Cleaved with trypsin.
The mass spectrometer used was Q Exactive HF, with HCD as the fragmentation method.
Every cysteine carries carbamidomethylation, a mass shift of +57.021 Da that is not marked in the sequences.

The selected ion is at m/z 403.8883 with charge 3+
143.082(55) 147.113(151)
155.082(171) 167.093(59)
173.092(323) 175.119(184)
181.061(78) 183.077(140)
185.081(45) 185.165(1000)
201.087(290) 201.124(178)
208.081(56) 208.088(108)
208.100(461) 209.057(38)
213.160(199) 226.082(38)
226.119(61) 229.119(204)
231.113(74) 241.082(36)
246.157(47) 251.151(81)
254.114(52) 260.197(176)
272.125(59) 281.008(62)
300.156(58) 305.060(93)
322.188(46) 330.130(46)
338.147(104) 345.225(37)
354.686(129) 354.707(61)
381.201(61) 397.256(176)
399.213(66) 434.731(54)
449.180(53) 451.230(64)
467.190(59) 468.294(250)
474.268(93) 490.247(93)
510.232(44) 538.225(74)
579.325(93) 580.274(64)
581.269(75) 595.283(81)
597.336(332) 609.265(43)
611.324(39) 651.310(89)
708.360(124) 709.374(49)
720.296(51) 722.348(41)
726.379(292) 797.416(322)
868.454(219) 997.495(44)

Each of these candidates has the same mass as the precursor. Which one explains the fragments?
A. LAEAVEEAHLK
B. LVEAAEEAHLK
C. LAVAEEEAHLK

B fits best. b and y ions with a match: 6 for A, 12 for B and 6 for C.

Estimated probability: 0.99
Explained peaks: 143.082 (internal AA) | 147.113 (y1) | 173.092 (internal EA-CO) | 183.077 (internal EA-H2O) | 185.165 (a2) | 201.087 (internal EA) | 201.124 (internal VE-CO) | 213.160 (b2) | 229.119 (internal VE) | 251.151 (internal HL) | 254.114 (internal EAA-H2O) | 260.197 (y2) | 272.125 (internal EAA) | 300.156 (internal VEA) | 322.188 (internal AHL) | 330.130 (internal AEE) | 338.147 (internal EAH) | 354.686 (y6-H2O++) | 397.256 (y3) | 399.213 (y7++) | 434.731 (y8++) | 451.230 (internal EAHL) | 467.190 (internal EEAH) | 468.294 (y4) | 490.247 (y9-H2O++) | 579.325 (y5-H2O) | 597.336 (y5) | 726.379 (y6) | 797.416 (y7) | 868.454 (y8) | 997.495 (y9)